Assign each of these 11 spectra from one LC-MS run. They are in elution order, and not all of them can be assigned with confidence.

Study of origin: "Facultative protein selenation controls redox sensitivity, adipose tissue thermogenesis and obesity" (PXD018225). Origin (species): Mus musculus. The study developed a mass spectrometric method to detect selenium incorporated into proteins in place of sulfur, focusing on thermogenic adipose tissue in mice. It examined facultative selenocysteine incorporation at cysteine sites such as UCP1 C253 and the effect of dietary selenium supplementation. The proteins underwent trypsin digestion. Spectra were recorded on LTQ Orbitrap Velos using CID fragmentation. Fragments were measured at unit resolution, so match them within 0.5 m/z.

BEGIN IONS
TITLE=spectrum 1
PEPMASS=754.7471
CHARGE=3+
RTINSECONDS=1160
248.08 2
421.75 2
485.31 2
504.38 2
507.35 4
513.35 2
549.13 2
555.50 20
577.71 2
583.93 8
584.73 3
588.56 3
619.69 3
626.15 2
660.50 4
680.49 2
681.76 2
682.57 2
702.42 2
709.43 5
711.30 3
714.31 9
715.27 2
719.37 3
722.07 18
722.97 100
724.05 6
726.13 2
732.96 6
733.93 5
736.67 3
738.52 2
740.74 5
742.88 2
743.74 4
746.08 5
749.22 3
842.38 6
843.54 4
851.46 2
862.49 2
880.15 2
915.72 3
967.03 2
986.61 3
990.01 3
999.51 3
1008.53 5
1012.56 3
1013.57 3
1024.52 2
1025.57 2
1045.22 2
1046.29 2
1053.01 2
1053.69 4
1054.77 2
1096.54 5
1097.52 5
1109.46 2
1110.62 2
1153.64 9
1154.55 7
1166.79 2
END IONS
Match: [TMT6plex]-TGPP[Oxidation]GP[Oxidation]SGIAGPP[Oxidation]GPP[Oxidation]GAAGK[TMT6plex] [outside chance, 25%]; or [TMT6plex]-TGP[Oxidation]P[Oxidation]GPSGIAGPP[Oxidation]GPP[Oxidation]GAAGK[TMT6plex] [outside chance, 5%]
The doubt is over which residue is modified.
Matched peaks (top candidate): y7 2+ = 421.75, y10 2+ = 555.50, y11 2+ = 583.93, y7 = 842.38, y7 13C = 843.54, y9 = 1012.56, b10 = 1096.54, b11 = 1153.64, b11 13C = 1154.55

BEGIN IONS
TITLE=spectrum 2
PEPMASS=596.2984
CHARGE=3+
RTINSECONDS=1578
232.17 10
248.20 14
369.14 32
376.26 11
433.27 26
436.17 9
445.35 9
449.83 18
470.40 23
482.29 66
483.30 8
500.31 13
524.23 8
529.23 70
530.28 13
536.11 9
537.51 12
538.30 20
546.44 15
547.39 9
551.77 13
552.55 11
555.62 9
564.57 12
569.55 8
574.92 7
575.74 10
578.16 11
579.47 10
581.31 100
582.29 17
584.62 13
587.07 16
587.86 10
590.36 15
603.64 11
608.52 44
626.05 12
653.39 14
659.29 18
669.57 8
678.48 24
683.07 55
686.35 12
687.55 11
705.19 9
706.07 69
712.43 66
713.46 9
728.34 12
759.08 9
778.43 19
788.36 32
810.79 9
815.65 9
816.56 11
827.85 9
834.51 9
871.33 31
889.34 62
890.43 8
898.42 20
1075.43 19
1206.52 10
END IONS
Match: [TMT6plex]-NS[Formyl]AEETWMVIHGR [probable, 85%]
Matched peaks: y2 = 232.17, y3 = 369.14, b6-H2O 2+ = 436.17, b6 2+ = 445.35, y7 2+ = 449.83, y4 = 482.29, y4 13C = 483.30, y8 2+ = 500.31, b7-H2O 2+ = 529.23, b7 2+ = 538.30, y5 = 581.31, y5 13C = 582.29, parent-H2O 3+ = 590.36, b8 2+ = 603.64, b9 2+ = 653.39, b4 = 659.29, y6 = 712.43, y6 13C = 713.46, b11 2+ = 778.43, b5 = 788.36, b6-H2O = 871.33, b6 = 889.34, b6 13C = 890.43, y7 = 898.42, b7 = 1075.43, b8 = 1206.52

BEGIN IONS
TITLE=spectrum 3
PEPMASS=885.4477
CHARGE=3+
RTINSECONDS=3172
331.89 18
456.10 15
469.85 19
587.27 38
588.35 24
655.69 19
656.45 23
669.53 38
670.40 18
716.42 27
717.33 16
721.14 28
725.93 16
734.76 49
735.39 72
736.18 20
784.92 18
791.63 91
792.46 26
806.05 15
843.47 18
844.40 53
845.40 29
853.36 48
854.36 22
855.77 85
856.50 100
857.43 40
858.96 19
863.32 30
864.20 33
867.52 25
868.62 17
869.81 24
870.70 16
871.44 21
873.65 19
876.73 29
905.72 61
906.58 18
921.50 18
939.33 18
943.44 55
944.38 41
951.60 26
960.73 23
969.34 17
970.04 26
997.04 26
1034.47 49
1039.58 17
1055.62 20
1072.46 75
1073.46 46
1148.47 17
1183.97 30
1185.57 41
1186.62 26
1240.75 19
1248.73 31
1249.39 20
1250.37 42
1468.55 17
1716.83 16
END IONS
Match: [TMT6plex]-EFRFEPSSQ[Deamidated]MIEVQEGQNLR [favoured, 75%]; or [TMT6plex]-EFRFEPSSQMIEVQ[Deamidated]EGQNLR [outside chance, 10%]
The doubt is over which residue is modified.
Matched peaks (top candidate): b3 2+ = 331.89, b5 2+ = 469.85, y5 = 587.27, y6 = 716.42, y6 13C = 717.33, b10 2+ = 735.39, b11 2+ = 791.63, y7 = 844.40, y7 13C = 845.40, b12 2+ = 856.50, y15 2+ = 858.96, b13 2+ = 905.72, b5-NH3 = 921.50, y8 = 943.44, y8 13C = 944.38, b14 2+ = 970.04, y17 2+ = 997.04, b15 2+ = 1034.47, y9 = 1072.46, y9 13C = 1073.46, y19 2+ = 1148.47, b18 2+ = 1183.97, y10 = 1185.57, y10 13C = 1186.62, b19 2+ = 1240.75, y15 = 1716.83

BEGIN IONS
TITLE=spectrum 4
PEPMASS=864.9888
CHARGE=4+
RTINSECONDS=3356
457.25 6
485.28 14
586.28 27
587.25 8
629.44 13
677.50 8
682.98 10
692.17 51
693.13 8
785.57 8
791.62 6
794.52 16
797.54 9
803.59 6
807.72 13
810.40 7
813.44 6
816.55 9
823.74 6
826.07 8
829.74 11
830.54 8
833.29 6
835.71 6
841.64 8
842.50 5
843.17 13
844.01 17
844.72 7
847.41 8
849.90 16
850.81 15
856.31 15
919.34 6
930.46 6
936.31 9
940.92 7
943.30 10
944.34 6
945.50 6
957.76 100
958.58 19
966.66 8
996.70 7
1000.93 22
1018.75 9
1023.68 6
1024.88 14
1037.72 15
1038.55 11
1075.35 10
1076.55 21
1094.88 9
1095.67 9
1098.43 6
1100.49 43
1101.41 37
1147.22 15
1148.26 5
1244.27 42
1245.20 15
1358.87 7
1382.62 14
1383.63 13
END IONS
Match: [TMT6plex]-NITAPSRPPPGLTGQK[TMT6plex]PPLSTWDNSPLR selected as M+1 [secure, 99%]
Matched peaks: b2 = 457.25, b7 2+ = 485.28, y5 = 586.28, y5 13C = 587.25, b4 = 629.44, b16 3+ or y12 2+ = 692.17, y20 3+ = 797.54, b6 = 813.44, b15-H2O 2+ = 849.90, y24 3+ = 943.30, b23 3+ = 957.76, b25 3+ = 1024.88, b16 2+ = 1037.72, y9 = 1075.35, b27 3+ = 1094.88, y18 2+ = 1098.43, y19 2+ = 1147.22, y21 2+ = 1244.27, y12 = 1382.62, y12 13C = 1383.63

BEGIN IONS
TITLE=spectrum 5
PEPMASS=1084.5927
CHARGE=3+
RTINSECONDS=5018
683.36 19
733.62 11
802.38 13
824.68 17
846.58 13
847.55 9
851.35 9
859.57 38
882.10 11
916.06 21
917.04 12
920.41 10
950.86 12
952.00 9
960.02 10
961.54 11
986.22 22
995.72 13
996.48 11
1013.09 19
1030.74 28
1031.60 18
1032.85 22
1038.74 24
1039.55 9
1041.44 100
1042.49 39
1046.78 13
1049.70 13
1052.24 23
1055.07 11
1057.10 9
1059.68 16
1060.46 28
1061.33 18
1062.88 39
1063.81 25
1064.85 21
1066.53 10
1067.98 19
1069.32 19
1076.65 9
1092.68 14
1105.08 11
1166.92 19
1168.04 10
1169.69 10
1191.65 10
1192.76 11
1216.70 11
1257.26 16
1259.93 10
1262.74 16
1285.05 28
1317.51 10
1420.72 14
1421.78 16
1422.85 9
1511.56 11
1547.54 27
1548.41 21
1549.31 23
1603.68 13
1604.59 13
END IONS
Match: [TMT6plex]-AGGMHHVC[Nethylmaleimide]IEVDNISAAVMDLK[TMT6plex]K[TMT6plex] selected as M+1 [favoured, 75%]; or [TMT6plex]-AGGMHHVC[Nethylmaleimide]IEVDN[Deamidated]ISAAVMDLK[TMT6plex]K[TMT6plex] [outside chance, 25%]
Either deamidation, or the instrument picked a heavier isotope.
Matched peaks (top candidate): b5 = 683.36, y2 = 733.62, y11 2+ = 824.68, y3 = 846.58, y3 13C = 847.55, b13 2+ = 859.57, y12 2+ = 882.10, b14 2+ = 916.06, y4 = 961.54, b17 2+ = 1030.74, y5 = 1092.68, y16 2+ = 1166.92, y6 = 1191.65, b21 2+ = 1259.93, y7 = 1262.74, y18 2+ = 1285.05, y9 = 1420.72, y9 13C = 1421.78, b12 = 1603.68, b12 13C = 1604.59

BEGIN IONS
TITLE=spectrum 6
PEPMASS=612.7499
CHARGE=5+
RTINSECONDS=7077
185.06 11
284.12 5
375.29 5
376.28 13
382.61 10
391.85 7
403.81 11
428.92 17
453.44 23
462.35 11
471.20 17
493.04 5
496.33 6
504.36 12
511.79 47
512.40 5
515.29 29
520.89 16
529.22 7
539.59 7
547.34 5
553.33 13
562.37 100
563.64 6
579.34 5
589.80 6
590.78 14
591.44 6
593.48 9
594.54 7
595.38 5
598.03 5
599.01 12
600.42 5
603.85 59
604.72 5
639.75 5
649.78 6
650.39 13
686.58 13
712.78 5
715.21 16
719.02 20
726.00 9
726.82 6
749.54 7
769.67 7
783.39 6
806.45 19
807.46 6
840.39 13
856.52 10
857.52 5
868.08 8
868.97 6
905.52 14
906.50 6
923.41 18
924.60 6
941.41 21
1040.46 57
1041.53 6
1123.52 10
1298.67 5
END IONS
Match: [TMT6plex]-SYAVVGVPPDVM[Oxidation]GIGPAYAIPAALQK[TMT6plex] selected as M+1 [favoured, 65%]; or [TMT6plex]-SYAVVGVP[Oxidation]PDVMGIGPAYAIPAALQK[TMT6plex] selected as M+1 [outside chance, 10%]; or [TMT6plex]-SYAVVGVPP[Oxidation]DVMGIGPAYAIPAALQK[TMT6plex] selected as M+1 [outside chance, 10%]
The doubt is over which residue is modified.
Matched peaks (top candidate): y1 = 376.28, b6 2+ = 403.81, y6 2+ = 428.92, b7 2+ = 453.44, b2-H2O = 462.35, y2 = 504.36, y8 2+ = 520.89, y3-NH3 = 600.42, b4 = 650.39, y11 2+ = 686.58, y12 2+ = 715.21, b5 = 749.54, b6 = 806.45, b6 13C = 807.46, y6 = 856.52, y6 13C = 857.52, b7 = 905.52, b7 13C = 906.50, y16 2+ = 923.41, y8 = 1040.46, y8 13C = 1041.53

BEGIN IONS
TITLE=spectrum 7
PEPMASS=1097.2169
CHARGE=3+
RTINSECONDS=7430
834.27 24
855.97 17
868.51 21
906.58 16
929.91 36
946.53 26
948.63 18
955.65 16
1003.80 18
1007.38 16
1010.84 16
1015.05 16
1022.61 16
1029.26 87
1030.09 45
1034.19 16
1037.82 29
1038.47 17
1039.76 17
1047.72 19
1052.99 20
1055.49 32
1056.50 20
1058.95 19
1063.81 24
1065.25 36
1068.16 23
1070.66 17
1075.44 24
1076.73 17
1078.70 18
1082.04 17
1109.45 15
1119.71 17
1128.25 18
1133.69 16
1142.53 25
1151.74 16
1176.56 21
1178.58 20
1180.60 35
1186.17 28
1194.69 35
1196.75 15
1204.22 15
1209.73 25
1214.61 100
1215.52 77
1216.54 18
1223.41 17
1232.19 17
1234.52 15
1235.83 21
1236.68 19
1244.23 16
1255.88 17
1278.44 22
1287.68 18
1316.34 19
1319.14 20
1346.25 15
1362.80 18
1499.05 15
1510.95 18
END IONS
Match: no peptide assigned

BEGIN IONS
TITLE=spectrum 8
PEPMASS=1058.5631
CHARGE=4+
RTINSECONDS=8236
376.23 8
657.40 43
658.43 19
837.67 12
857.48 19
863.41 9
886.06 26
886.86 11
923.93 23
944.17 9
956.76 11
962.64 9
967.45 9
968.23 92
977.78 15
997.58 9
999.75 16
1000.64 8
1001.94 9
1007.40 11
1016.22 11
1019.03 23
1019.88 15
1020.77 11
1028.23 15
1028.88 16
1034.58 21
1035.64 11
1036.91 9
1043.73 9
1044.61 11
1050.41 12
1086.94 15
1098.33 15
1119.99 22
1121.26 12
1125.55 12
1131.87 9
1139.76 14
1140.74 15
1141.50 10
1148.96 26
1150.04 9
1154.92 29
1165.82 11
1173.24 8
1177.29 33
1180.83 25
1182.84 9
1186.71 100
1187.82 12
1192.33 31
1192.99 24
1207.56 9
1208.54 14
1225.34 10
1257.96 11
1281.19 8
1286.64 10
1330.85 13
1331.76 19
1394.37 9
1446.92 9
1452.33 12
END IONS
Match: [TMT6plex]-LLDNMAEFFRPTEQDLQHGN[Deamidated]SINSLSSVSLPLAK[TMT6plex] [outside chance, 30%]; or [TMT6plex]-LLDNMAEFFRPTEQDLQ[Deamidated]HGNSINSLSSVSLPLAK[TMT6plex] [outside chance, 20%]; or [TMT6plex]-LLDNMAEFFRPTEQDLQHGNSIN[Deamidated]SLSSVSLPLAK[TMT6plex] [outside chance, 20%]
The doubt is over which residue is modified.
Matched peaks (top candidate): y1 = 376.23, y4 = 657.40, y4 13C = 658.43, y6 = 857.48, y7 = 956.76, b23 3+ = 968.23, y17 2+ = 977.78, b15 2+ = 1019.03, y8 = 1043.73, y19 2+ = 1098.33, b17 2+ = 1139.76, b30 3+ = 1192.33, b18 2+ = 1208.54, y11 = 1330.85, b22 2+ = 1394.37

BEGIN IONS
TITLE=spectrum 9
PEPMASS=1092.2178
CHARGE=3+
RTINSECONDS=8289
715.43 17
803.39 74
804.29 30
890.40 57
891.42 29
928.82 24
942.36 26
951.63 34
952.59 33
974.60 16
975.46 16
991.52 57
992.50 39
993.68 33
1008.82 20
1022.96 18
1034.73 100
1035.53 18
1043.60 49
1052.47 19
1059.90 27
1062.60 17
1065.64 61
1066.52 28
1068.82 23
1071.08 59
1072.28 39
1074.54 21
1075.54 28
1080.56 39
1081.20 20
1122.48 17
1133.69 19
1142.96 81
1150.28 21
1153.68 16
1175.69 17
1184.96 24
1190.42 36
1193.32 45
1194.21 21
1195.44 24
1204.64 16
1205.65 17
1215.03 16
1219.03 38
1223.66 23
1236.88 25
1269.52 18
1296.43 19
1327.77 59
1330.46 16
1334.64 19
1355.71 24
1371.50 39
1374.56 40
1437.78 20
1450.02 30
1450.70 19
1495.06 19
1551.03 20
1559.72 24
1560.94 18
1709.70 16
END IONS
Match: [TMT6plex]-GQPLC[Nethylmaleimide]VLSAMK[Biotin]M[Oxidation]ETVVTSPMEGTIR [outside chance, 20%]; or [TMT6plex]-GQPLC[Nethylmaleimide]VLSAM[Oxidation]K[Biotin]METVVTSPMEGTIR [outside chance, 20%]
The doubt is over which residue is modified.
Matched peaks (top candidate): y7 = 803.39, y7 13C = 804.29, y8 = 890.40, y8 13C = 891.42, b12 2+ = 928.82, y9 = 991.52, y9 13C = 992.50, b14-H2O 2+ = 1034.73, b14 2+ = 1043.60, b7 = 1065.64, b7 13C = 1066.52, b16-H2O 2+ = 1133.69, b16 2+ = 1142.96, b17 2+ = 1193.32, b9-H2O = 1205.65, b9 = 1223.66, b18 2+ = 1236.88, y24 2+ = 1495.06, b24 2+ = 1551.03

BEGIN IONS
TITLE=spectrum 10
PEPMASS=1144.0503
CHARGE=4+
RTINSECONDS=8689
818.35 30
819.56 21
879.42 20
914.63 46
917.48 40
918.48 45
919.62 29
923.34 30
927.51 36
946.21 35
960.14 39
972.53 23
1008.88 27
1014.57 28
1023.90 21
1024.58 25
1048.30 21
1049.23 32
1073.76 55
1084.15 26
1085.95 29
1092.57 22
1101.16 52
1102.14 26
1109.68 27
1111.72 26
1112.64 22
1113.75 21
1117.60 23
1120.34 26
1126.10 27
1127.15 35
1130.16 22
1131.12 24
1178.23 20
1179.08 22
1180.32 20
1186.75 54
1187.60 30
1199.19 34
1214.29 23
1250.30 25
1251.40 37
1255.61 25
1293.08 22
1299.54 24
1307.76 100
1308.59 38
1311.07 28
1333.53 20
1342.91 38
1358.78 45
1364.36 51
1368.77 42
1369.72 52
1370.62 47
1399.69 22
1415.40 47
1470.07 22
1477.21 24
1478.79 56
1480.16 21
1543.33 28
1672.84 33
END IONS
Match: [TMT6plex]-STSMSGFSNTEEEQTLN[Deamidated]QLLVEMDGMGTTDHVIVLASTNR [outside chance, 25%]; or [TMT6plex]-STSMSGFSNTEEEQTLNQLLVEMDGMGTTDHVIVLASTNR selected as M+1 [outside chance, 20%]; or [TMT6plex]-STSMSGFSNTEEEQTLNQ[Deamidated]LLVEMDGMGTTDHVIVLASTNR [outside chance, 15%]; or [TMT6plex]-STSMSGFSN[Deamidated]TEEEQTLNQLLVEMDGMGTTDHVIVLASTNR [outside chance, 10%]
Matched peaks (top candidate): b7 = 927.51, y9 = 972.53, b8 = 1014.57, y20 2+ = 1073.76, y10-NH3 = 1092.57, y10 = 1109.68, y21 2+ = 1130.16, y22 2+ = 1186.75, b11 = 1358.78, y26 2+ = 1415.40, b25 2+ = 1480.16, y30 2+ = 1672.84

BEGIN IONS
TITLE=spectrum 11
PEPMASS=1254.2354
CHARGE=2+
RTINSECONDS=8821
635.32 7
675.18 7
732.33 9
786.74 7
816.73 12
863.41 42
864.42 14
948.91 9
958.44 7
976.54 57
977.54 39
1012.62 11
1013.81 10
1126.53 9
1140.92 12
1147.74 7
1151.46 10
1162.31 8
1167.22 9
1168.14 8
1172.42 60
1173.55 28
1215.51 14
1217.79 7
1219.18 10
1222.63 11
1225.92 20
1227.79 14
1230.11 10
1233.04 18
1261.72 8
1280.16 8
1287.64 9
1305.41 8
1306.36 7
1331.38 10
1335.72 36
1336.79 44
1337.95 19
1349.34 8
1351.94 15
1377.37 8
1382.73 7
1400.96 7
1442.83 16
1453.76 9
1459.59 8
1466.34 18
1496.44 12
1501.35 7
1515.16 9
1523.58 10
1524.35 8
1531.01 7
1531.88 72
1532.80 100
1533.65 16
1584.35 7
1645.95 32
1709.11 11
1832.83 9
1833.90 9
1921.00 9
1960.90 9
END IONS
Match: [TMT6plex]-ISSASGMLPVPLLTIYSATK[TMT6plex] [probable, 85%]
Matched peaks: y4 = 635.32, b5 = 675.18, b6 = 732.33, b7 = 863.41, b7 13C = 864.42, b8-H2O = 958.44, b8 = 976.54, b8 13C = 977.54, y7 = 1012.62, b10 = 1172.42, b10 13C = 1173.55, y10 = 1335.72, b12 = 1382.73, y12 = 1531.88, y15 = 1832.83, y15 13C = 1833.90